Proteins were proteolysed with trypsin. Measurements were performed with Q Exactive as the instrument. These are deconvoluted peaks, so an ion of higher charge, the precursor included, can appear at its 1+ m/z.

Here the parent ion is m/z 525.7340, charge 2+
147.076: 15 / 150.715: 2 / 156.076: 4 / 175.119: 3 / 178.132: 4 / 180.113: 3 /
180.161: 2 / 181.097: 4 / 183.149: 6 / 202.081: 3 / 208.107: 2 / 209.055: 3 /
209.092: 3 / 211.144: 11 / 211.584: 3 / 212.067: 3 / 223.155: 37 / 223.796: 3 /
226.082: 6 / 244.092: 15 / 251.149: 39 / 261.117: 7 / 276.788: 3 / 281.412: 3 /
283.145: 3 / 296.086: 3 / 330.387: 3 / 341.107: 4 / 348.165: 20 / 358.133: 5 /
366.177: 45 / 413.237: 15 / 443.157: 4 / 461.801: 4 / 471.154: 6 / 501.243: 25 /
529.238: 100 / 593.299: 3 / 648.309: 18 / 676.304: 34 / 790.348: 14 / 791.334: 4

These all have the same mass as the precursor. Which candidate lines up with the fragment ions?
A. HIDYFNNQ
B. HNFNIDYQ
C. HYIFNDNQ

HIDYFNNQ, choice A. The b and y ions that match come to 7 for A, 1 for B and 3 for C.

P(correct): 99%
Fragment matches:
ion	m/z
y1	147.076
y2	261.117
b2	251.149
b3	366.177
b4	529.238
b5	676.304
b6	790.348
y2-NH3	244.092
y3-NH3	358.133
b3-H2O	348.165
a2	223.155
a4	501.243
a5	648.309